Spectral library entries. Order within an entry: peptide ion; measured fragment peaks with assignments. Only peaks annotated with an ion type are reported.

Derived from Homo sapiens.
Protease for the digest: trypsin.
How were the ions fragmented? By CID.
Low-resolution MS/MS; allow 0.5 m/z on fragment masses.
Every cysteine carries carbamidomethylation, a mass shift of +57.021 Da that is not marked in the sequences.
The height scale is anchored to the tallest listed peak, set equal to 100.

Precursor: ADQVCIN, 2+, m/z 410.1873
<pre>
133.1; 37 <y1>
187.1; 4 <b2>
228.2; 5 <y2-H2O>
229.2; 6 <y2-NH3>
246.2; 62 <y2>
297.2; 2 <b3-H2O>
315.2; 68 <b3>
386.2; 24 <a4>
388.2; 20 <y3-H2O>
396.2; 6 <b4-H2O>
401.0; 10 <prec-H2O(2+)>
414.2; 4 <b4>
505.3; 27 <y4>
506.3; 5 <y4 iso1>
557.2; 7 <b5-NH3>
558.3; 2 <b5-NH3 iso1>
574.3; 45 <b5>
575.3; 9 <b5 iso1>
633.3; 3 <y5>
669.3; 3 <b6-H2O>
670.3; 11 <b6-NH3>
671.3; 3 <b6-NH3 iso1>
687.3; 100 <b6>
688.3; 24 <b6 iso1>
</pre>
Confidence in the match: confident